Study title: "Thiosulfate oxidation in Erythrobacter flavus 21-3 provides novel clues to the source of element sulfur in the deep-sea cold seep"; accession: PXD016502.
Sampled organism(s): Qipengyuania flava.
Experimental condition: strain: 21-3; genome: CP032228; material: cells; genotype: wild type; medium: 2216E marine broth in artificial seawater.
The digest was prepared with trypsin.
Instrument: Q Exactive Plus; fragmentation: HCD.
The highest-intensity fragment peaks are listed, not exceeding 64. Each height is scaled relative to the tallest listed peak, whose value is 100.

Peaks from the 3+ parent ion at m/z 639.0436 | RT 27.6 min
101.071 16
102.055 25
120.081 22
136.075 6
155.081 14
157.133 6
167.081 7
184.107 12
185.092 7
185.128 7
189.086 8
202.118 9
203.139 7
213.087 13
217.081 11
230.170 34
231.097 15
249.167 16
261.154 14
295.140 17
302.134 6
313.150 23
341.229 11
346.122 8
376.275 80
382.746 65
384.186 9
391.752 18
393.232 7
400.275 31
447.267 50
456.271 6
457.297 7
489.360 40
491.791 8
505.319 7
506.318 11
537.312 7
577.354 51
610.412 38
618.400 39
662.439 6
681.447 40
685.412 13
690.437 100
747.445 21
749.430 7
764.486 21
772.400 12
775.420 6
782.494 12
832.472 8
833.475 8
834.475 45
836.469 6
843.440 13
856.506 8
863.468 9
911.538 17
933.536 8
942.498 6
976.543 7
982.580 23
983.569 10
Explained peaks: {"y1": 376.275, "y2": 489.360, "y3": 618.400, "y4": 747.445, "y5": 834.475, "y6": 933.536, "b2": 400.275, "b4": 610.412, "b5": 681.447, "b6": 782.494, "b7": 911.538, "b8": 982.580, "y12-H2O(2+)": 749.430, "b6-H2O": 764.486, "internal-ATE": 302.134, "internal-SEE": 346.122, "imm(E)": 102.055, "intact tag": 230.170}
Shortlist:
- (tmt)-GLPLATEAVSEELK(tmt), probability 99%
Modifications: a TMT 6/10/11-plex tag on the N-terminus and a TMT 6/10/11-plex tag on K14
Chemical formula: C80[13C]8H149N17[15N]2O27
Calculated monoisotopic mass: 1914.1079 Da
Mass error: +0.5 ppm
Matched intensity: 41%
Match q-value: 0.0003
Protein's organism: Qipengyuania flava
Measured neutral mass: 1914.109 Da